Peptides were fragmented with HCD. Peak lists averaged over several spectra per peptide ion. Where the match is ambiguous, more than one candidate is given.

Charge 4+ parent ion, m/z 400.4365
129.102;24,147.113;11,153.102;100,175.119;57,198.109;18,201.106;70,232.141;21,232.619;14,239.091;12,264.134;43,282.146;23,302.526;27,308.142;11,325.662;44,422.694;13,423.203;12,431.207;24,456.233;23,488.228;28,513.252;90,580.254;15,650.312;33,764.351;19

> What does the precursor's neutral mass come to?
First m/z − 1.00728, then × 4: 1597.717 Da.

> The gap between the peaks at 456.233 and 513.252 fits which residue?
The peaks are 57.019 apart, matching glycine (G) with residue mass 57.021.

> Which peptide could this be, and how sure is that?
PMPPSNGGPNHGSHGR (confident)

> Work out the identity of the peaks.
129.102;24 n/a,147.113;11 n/a,153.102;100 n/a,175.119;57 y1+,198.109;18 n/a,201.106;70 a2+,232.141;21 y2+,232.619;14 n/a,239.091;12 n/a,264.134;43 PPS-H2O internal,282.146;23 PPS internal,302.526;27 n/a,308.142;11 b3-H2O+,325.662;44 y6++,422.694;13 y8-NH3++,423.203;12 b4+,431.207;24 y8++,456.233;23 y4+,488.228;28 y10++,513.252;90 y5+,580.254;15 y12-NH3++,650.312;33 y6+,764.351;19 y7+

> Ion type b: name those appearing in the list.
b4.

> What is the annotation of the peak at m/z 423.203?
m/z 423.203 is due to b4+, that is, the first 4 residues (PMPP), charge 1+.